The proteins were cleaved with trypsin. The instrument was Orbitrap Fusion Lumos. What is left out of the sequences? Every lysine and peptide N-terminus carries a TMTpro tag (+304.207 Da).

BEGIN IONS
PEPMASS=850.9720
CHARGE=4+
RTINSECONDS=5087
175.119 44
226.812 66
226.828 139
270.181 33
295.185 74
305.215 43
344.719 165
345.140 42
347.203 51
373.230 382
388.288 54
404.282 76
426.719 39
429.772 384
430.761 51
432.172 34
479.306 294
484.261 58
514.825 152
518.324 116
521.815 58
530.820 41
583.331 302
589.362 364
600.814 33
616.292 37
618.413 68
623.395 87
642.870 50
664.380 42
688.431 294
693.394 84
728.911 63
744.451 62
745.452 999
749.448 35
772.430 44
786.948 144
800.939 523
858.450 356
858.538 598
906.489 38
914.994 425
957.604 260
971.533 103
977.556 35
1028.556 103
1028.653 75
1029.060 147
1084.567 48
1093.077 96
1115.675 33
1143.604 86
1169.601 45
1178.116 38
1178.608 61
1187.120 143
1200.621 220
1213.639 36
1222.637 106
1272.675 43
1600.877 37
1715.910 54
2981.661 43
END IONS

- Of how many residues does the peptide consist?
  The peptide has 28 residues.

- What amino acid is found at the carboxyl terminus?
  R, that is, arginine.

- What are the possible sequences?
  VNAVGLVASTENLIN[+0.9840]GSATKPGDVHTAR
Certainty: 0.99

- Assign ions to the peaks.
  175.119 (y1) | 270.181 (int(VGL)) | 305.215 (whole tag) | 345.140 (int(TEN)) | 347.203 (y3) | 404.282 (b1) | 426.719 (y8++) | 432.172 (int(STEN)) | 484.261 (y4) | 518.324 (b2) | 583.331 (y5) | 589.362 (b3) | 642.870 (y9++) | 688.431 (b4) | 693.394 (y10++) | 728.911 (y11++) | 745.452 (b5) | 772.430 (y12++) | 800.939 (y13++) | 858.450 (y14++) | 858.538 (b6) | 906.489 (y15-NH3++) | 914.994 (y15++) | 957.604 (b7) | 971.533 (y16++) | 1028.556 (y17++) | 1029.060 (y17++ iso1) | 1084.567 (y18-NH3++) | 1093.077 (y18++) | 1115.675 (b9) | 1143.604 (y19++) | 1178.116 (y20-H2O++) | 1178.608 (y20-NH3++) | 1187.120 (y20++) | 1213.639 (y21-H2O++) | 1222.637 (y21++) | 1600.877 (y13) | 1715.910 (y14)

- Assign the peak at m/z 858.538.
  The ion observed at m/z 858.538 is b6. It represents the first 6 residues (VNAVGL), charge 1+.